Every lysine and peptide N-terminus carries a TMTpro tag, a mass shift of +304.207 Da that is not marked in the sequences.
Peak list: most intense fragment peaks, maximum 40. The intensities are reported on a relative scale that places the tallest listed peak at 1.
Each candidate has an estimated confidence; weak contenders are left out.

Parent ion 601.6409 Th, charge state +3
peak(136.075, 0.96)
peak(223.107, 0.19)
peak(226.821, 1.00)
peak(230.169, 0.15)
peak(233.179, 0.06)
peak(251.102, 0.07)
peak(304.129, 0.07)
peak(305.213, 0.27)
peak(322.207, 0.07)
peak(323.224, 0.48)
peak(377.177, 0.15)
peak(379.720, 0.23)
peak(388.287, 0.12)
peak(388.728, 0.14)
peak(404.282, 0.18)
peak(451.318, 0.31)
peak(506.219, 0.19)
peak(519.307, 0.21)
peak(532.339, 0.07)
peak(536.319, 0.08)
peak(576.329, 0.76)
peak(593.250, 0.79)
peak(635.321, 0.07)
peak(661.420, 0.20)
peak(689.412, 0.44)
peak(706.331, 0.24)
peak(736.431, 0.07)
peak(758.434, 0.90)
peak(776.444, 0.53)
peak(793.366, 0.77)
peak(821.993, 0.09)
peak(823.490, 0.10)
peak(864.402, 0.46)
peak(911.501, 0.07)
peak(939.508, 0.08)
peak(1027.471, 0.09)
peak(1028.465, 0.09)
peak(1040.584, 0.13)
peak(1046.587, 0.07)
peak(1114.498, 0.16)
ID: VDGISYASLSESDR (firm, 99%)
PTMs: only the fixed ones | Elemental formula: C70[13C]7H124N18[15N]2O29 | Monoisotopic mass: 1801.9019 Da | Precursor mass error: -0.5 ppm | Bonds covered: 11 of 13 | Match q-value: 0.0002 | Protein: Uncharacterized protein (Bd0962, Q6MP98) | Position in protein: 109-122 | Organism: Bdellovibrio bacteriovorus | Observed mass: 1801.901 Da
Annotation: 136.075: immonium Y; 758.434: b5-H2O; 593.250: y5; 793.366: y7; 576.329: b3; 776.444: b5; 864.402: y8; 689.412: b4; 305.213: tag ion; 706.331: y6; 519.307: b2; 661.420: a4; 223.107: internal SY-CO; 506.219: y4; 404.282: b1; 1114.498: y10; 377.177: y3; 1028.465: y9 iso1; 1027.471: y9; 939.508: b6; 251.102: internal SY

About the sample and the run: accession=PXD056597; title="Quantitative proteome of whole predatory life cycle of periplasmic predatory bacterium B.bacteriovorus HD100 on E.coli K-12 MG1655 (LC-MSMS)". The sample under study is from Bdellovibrio bacteriovorus HD100. Sample details: strain: HD100 and K-12 MG1655; material: cell pellet; genotype: wild type; medium: Ca/HEPES buffer. Protease for the digest: trypsin. The spectra were recorded on Orbitrap Fusion Lumos.